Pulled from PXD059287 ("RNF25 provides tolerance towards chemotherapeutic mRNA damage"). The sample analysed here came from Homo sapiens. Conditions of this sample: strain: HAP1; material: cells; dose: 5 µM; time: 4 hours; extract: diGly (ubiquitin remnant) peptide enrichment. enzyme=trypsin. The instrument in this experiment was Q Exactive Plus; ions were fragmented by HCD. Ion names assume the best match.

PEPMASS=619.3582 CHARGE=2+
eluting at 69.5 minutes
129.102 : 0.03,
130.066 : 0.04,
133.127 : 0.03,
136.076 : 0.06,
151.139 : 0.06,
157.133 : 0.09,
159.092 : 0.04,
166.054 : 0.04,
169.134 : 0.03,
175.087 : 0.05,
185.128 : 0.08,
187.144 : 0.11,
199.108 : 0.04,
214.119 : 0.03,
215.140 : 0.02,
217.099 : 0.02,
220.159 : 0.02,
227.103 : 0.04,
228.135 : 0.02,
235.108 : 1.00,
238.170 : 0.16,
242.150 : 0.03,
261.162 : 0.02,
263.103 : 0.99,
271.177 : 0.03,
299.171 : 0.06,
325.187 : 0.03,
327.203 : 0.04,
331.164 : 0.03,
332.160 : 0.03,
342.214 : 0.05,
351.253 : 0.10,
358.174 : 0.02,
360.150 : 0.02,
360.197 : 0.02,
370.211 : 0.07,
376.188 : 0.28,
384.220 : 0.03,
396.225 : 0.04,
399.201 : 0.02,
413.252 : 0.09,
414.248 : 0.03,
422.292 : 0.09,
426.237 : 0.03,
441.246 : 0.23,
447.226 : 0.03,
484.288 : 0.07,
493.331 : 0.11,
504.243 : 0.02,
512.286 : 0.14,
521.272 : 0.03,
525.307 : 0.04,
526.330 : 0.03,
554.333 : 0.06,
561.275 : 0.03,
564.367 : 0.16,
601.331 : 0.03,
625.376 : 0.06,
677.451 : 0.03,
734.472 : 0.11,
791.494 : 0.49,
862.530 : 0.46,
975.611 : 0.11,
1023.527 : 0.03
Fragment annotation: [(133.127, "y1-H2O"), (151.139, "y1"), (157.133, "internal LA-CO"), (185.128, "internal LA"), (214.119, "internal AAA"), (220.159, "y2-H2O"), (228.135, "internal GGI"), (235.108, "a2"), (238.170, "y2"), (242.150, "internal LAG"), (261.162, "internal FL"), (263.103, "b2"), (299.171, "internal LAGG"), (327.203, "internal IAAA"), (351.253, "y3"), (358.174, "b3-H2O"), (376.188, "b3"), (422.292, "y4"), (447.226, "b4"), (493.331, "y5"), (504.243, "b5"), (564.367, "y6"), (677.451, "y7"), (734.472, "y8"), (791.494, "y9"), (862.530, "y10"), (975.611, "y11")]
Candidate: DFLAGGIAAAISK[Label:2H(4)]
Reliability: almost certain
Also possible: nothing close
Formula: C56H88[2H]4N14O17
Calculated monoisotopic mass: 1236.7016 Da
Error: +0.2 ppm
Taxon: Homo sapiens